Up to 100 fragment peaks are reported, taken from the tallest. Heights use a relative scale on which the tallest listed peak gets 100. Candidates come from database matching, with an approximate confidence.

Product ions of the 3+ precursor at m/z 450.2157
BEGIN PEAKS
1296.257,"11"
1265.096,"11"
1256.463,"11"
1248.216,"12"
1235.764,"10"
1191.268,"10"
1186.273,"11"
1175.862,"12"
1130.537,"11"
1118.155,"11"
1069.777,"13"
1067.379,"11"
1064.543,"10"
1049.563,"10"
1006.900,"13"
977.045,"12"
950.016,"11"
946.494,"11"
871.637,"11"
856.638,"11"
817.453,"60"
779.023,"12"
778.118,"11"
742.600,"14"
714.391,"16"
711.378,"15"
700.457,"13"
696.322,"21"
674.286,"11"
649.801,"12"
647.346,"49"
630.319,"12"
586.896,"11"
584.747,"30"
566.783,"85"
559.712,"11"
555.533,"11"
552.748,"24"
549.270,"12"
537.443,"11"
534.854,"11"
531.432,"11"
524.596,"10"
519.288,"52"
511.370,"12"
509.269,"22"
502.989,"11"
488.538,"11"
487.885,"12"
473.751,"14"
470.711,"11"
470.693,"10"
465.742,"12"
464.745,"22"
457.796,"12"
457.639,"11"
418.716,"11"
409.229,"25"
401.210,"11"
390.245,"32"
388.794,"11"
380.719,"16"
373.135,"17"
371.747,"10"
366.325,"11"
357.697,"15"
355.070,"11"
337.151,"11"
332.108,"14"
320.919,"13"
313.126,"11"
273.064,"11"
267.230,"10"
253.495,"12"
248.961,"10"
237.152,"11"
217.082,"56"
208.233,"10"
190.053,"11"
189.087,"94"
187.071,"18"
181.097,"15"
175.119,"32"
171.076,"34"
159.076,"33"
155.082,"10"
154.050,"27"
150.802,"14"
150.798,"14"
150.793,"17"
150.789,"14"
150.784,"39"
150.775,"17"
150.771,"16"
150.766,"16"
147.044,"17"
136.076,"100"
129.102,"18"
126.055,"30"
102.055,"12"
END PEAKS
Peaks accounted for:
102.055,immonium E
175.119,y1
189.087,a2
217.082,b2
332.108,b3
373.135,int(DAEG)
380.719,y6(2+)
390.245,y3
409.229,y7(2+)
464.745,y8-18(2+)
473.751,y8(2+)
509.269,y9(2+)
519.288,y4
566.783,y10(2+)
630.319,y5-17
647.346,y5
817.453,y7
946.494,y8
Shortlist:
* SEDAEGLQESKR - high
Modified residues: none; Molecular formula: C53H89N17O24; Mass error: -1.0 ppm; Intensity explained: 34%; Bond coverage: 9 of 11; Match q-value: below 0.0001; Source protein: palmitoyl-protein hydrolase (CHLRE_03g164350v5, A0A2K3DWL6); Species: Chlamydomonas reinhardtii; Neutral mass: 1347.625 Da; Order taken from the database: S1-E2, S10-K11

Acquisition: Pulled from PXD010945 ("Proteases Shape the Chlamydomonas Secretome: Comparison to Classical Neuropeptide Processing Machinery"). Biological source: Chlamydomonas reinhardtii. Experimental condition: material: soluble secretome of mating gametes; extract: SDS-PAGE gel slice, tryptic digest. The protease used was trypsin. Instrument: Orbitrap Fusion.